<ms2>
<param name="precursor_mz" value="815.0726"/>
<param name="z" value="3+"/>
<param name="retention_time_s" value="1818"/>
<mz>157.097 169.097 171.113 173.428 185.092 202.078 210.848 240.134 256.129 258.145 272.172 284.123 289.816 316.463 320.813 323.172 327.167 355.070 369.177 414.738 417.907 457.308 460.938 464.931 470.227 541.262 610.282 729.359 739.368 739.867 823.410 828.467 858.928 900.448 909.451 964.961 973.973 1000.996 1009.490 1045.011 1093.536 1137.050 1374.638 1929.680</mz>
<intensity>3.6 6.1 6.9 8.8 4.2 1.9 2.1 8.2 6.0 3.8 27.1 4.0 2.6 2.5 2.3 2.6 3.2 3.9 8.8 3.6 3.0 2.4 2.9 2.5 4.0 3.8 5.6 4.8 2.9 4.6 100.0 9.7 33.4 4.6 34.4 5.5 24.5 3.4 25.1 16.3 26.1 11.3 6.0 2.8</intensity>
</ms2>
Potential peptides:
1. AVSPAAETAPASSSSSVDSARLEPR: 0.90
Modified residues: none; Theoretical neutral mass: 2442.1987 Da; Matched intensity: 87%; Bond coverage: 11 of 24; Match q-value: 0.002; Species: Beta vulgaris; Cleavage: one end was not made by the enzyme; Residues the ladder does not order: A1-V2, P10-A11, S12-D18, S19-E23, P24-R25
Labelled peaks:
ion	m/z
internal SP-28	157.10
internal PA	169.10
b_2	171.11
internal SP	185.09
b_3-18	240.13
internal SPA	256.13
b_3	258.15
y_2	272.17
internal SPAA	327.17
internal PAAE	369.18
y_7^2	414.74
internal PAAET	470.23
internal PAAETA	541.26
y_22^3	729.36
y_14^2	739.37
y_14^2 iso1	739.87
y_16^2	823.41
y_7	828.47
y_17^2	858.93
y_18-18^2	900.45
y_18^2	909.45
y_19-18^2	964.96
y_19^2	973.97
y_20^2	1009.49
y_21^2	1045.01
y_22^2	1093.54
y_23^2	1137.05

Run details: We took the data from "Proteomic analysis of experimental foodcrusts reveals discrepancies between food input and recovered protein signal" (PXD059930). Salmon, beef fat and beetroot were mixed in 20% steps (21 mixtures), cooked repeatedly in ceramic vessels and the charred foodcrust was sampled after the 1st, 5th and 9th cooking and after 52 days of burial. Proteomics tested how well the recovered proteins reflect the food input. This deposit holds a few food reference runs and a foodcrust run. Proteins were proteolysed with trypsin. Fragment spectra were generated by HCD and measured on Orbitrap Fusion.